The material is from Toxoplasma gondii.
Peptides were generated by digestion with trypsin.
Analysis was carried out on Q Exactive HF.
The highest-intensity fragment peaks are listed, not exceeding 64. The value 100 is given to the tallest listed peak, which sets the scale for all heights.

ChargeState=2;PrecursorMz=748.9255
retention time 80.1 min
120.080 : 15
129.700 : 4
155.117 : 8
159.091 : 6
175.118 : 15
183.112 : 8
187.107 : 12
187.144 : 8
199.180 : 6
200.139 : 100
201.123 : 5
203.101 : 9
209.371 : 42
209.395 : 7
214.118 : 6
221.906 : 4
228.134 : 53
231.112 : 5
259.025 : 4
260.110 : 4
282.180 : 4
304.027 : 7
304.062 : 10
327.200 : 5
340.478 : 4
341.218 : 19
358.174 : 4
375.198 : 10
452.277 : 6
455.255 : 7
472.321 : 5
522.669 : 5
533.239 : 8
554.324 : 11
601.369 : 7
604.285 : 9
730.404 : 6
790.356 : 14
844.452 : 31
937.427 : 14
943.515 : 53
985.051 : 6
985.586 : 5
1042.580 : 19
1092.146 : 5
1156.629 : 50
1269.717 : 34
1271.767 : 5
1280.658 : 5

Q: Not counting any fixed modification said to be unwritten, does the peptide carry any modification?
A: No, there is none to report.

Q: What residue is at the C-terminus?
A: Arginine, symbol R.

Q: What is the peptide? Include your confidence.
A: NILNVVNEEALLR (prob. 0.99)

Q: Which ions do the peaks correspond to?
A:
  175.118 y1
  472.321 y4
  601.369 y5
  730.404 y6
  844.452 y7
  943.515 y8
  1042.580 y9
  1156.629 y10
  1269.717 y11
  228.134 b2
  341.218 b3
  455.255 b4
  554.324 b5
  200.139 a2
  214.118 NV internal
  327.200 LNV internal

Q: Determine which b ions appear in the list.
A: b2, b3, b4 and b5.

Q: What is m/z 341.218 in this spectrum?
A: The ion at m/z 341.218 is b3, corresponding to the first 3 residues (NIL), charge 1+.

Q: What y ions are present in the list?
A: y1, y4, y5, y6, y7, y8, y9, y10 and y11.

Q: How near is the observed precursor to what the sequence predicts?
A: From the calculated m/z, 748.9252, an error of +0.4 ppm follows.